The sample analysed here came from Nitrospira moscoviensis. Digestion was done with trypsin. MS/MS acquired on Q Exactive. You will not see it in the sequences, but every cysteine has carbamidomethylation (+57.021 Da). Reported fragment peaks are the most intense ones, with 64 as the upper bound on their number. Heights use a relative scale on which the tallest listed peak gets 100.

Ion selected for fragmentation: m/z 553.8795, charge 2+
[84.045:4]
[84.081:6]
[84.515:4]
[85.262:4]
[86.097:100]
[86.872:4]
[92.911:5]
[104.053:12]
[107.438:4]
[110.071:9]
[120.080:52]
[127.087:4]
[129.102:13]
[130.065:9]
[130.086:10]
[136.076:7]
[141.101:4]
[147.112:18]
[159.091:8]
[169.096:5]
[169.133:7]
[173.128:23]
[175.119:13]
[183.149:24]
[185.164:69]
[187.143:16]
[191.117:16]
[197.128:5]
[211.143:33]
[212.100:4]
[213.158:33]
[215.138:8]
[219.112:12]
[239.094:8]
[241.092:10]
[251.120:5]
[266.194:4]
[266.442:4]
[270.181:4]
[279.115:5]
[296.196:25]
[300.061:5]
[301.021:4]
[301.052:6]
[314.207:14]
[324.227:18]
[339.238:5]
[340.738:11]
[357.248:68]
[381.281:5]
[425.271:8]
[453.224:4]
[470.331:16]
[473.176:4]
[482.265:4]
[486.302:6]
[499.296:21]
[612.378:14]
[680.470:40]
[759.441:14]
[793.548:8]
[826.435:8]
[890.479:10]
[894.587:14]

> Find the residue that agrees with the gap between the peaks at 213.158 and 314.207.
Difference 101.049, in line with threonine (T) (residue mass 101.048).

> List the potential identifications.
  VLTLPILPIK - 99%

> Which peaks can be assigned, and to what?
86.097 -> immonium L/I, 185.164 -> a2, 357.248 -> y3, 680.470 -> y6, 213.158 -> b2, 211.143 -> internal LP, 296.196 -> b3-18, 183.149 -> internal LP-28, 147.112 -> y1, 324.227 -> internal LPI, 470.331 -> y4, 187.143 -> internal LT-28, 894.587 -> y8, 314.207 -> b3, 129.102 -> y1-18, 340.738 -> y6^2, 130.086 -> y1-17, 425.271 -> internal LTLP, 215.138 -> internal LT, 793.548 -> y7, 84.081 -> immonium K-17, 339.238 -> y3-18, 197.128 -> internal LT-18

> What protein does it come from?
Lon protease (lon, A0A0K2GCP9), residues 7 to 16.